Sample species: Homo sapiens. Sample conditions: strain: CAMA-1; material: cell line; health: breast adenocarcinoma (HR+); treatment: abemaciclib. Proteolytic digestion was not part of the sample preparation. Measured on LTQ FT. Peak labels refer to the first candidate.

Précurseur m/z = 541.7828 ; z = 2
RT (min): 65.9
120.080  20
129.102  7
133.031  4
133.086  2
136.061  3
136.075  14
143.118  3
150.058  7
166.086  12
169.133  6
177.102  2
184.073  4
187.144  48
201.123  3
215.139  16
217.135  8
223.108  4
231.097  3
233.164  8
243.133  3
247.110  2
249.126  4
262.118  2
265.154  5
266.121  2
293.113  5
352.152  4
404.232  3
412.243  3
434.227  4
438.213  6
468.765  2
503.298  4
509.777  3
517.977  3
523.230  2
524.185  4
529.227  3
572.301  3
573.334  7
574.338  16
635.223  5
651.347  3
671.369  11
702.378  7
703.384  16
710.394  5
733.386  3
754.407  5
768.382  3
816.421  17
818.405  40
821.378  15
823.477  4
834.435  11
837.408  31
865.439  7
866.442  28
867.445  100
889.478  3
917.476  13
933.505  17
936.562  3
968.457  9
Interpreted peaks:
imm(F): 120.080
y1: 166.086
y2: 265.154
prec-CH4SO++: 509.777
b5: 572.301
b6: 671.369
b7-CH4SO: 754.407
b7: 818.405
a8: 889.478
b8: 917.476
Likeliest peptide: KLNESVM(+15.99)VF (prob. 0.95)
Molecular formula: C48H79N11O15S | Calculated mass: 1081.5478 Da | Precursor mass error: +3.0 ppm | Intensity explained: 18% | Bonds covered: 4 of 8 | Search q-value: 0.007 | Protein's organism: Homo sapiens | Measured neutral mass: 1081.551 Da | Order not fixed by the main ion series: K1-S5